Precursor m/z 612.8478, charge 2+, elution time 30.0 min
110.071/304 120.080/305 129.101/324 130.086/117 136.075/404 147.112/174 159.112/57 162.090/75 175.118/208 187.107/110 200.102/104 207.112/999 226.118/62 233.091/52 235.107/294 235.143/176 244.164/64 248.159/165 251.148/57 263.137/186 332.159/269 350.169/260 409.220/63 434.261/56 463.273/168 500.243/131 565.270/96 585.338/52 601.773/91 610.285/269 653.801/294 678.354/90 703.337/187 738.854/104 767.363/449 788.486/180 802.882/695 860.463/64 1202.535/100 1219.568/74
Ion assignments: y1+ (147.112), y2+ (248.159), y4+ (434.261), y8+ (788.486), y9++ (463.273), b6+ (565.270), b7+ (678.354), y1-H2O+ (129.101), y1-NH3+ (130.086), b9-H2O+ (860.463), immonium H (110.071)
Call: ADLHGAIISVTK, 99%
Elemental formula: C54H93N15O17; Calculated monoisotopic mass: 1223.6874 Da; Error: -5.2 ppm; From protein: Ribonuclease P protein subunit p29 (POP4, O95707); Location: 133-144; Observed mass: 1223.681 Da; Order not fixed by the main ion series: A1-L3, G5-A6, S9-V10

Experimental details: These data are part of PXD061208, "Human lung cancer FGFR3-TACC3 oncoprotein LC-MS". Sample source (organism): Homo sapiens. Sample conditions: strain: A549; material: cell lysate immunoprecipitate; extract: anti-FLAG immunoprecipitation. Digestion enzyme: trypsin. Peptides were fragmented with HCD and the spectra were recorded on Orbitrap Exploris 480.